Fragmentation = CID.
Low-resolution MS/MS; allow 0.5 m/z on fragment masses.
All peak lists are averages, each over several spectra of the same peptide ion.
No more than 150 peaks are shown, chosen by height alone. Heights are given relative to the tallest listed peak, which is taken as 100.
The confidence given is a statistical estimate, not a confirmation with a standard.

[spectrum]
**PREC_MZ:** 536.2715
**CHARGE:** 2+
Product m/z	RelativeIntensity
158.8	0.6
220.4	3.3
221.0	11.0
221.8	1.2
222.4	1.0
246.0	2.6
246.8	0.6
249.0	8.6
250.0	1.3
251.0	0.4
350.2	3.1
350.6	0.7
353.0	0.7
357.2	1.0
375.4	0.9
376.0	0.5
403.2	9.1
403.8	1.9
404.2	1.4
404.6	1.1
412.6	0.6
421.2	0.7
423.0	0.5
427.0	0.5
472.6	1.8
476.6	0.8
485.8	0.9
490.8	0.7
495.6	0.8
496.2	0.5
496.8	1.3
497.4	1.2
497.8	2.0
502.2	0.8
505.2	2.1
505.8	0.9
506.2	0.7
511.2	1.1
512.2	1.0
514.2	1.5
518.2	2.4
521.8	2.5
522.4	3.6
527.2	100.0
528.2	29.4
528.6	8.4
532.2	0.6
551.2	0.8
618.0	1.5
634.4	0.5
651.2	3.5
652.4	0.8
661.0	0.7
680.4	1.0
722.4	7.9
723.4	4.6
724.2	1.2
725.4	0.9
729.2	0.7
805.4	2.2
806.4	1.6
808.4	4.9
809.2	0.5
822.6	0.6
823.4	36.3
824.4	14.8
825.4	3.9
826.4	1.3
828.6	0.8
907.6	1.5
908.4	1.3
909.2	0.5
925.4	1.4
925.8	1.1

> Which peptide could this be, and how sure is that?
* TFTAEFEVK (prob. 99%)

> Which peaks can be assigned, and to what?
ion	m/z
y2	246.0
y4	522.4
y5	651.2
y6	722.4
y7	823.4
b2	249.0
b3	350.2
y4-NH3	505.2
y7-H2O	805.4
b7-H2O	808.4
a2	221.0
b4-H2O or y7-H2O++	403.2
precursor-H2O++	527.2
y6 isotope	723.4
y7 isotope	824.4